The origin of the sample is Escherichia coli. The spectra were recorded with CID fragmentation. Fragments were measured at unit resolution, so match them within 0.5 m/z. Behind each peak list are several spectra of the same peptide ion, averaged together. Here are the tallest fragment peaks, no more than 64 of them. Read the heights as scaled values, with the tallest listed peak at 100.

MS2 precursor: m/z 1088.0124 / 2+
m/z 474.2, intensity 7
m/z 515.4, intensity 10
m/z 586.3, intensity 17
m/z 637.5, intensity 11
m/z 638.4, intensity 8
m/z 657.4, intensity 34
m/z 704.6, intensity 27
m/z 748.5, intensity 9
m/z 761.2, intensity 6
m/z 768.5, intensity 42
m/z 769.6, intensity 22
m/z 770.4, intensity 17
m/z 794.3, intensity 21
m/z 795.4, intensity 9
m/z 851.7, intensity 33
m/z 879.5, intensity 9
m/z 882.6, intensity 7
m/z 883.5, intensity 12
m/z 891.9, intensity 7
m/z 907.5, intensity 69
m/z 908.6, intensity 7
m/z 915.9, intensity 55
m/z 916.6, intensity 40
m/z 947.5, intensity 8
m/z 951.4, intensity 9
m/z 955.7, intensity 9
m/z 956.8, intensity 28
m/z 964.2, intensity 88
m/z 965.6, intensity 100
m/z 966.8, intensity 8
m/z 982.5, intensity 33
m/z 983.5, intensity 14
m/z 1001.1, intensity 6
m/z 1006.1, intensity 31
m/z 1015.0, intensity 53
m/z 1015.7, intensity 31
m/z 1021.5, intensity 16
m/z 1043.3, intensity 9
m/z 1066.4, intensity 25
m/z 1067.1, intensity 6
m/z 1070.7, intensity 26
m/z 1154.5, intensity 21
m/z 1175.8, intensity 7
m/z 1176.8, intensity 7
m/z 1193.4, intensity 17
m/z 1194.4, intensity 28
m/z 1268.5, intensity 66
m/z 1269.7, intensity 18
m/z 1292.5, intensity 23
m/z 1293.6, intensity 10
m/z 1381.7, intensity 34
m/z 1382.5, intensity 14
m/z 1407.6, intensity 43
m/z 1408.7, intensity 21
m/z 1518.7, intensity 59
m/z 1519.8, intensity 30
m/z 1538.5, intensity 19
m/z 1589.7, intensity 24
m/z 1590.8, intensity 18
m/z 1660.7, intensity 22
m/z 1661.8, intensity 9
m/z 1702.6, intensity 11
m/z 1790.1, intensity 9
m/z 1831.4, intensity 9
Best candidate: TFHEAAHLNGDVDMYEVVK
ID confidence: 0.99
Formula: C96H143N25O31S; Share of listed intensity explained: 74%; Bonds covered: 15 of 18; Organism: Escherichia coli
Ions assigned:
- 474.2: y4+
- 515.4: b4+
- 586.3: b5+
- 637.5: y5+
- 657.4: b6+
- 768.5: y6+
- 769.6: y6+ isotope
- 794.3: b7+
- 795.4: b7+ isotope
- 851.7: b15++
- 879.5: a8+
- 883.5: y7+
- 907.5: b8+
- 908.6: b8+ isotope
- 915.9: b16++
- 964.2: y17++
- 965.6: b17++
- 982.5: y8+
- 983.5: y8+ isotope
- 1015.0: b18++
- 1021.5: b9+
- 1154.5: y10+
- 1193.4: b11+
- 1268.5: y11+
- 1269.7: y11+ isotope
- 1292.5: b12+
- 1293.6: b12+ isotope
- 1381.7: y12+
- 1382.5: y12+ isotope
- 1407.6: b13+
- 1408.7: b13+ isotope
- 1518.7: y13+
- 1519.8: y13+ isotope
- 1538.5: b14+
- 1589.7: y14+
- 1590.8: y14+ isotope
- 1660.7: y15+
- 1661.8: y15+ isotope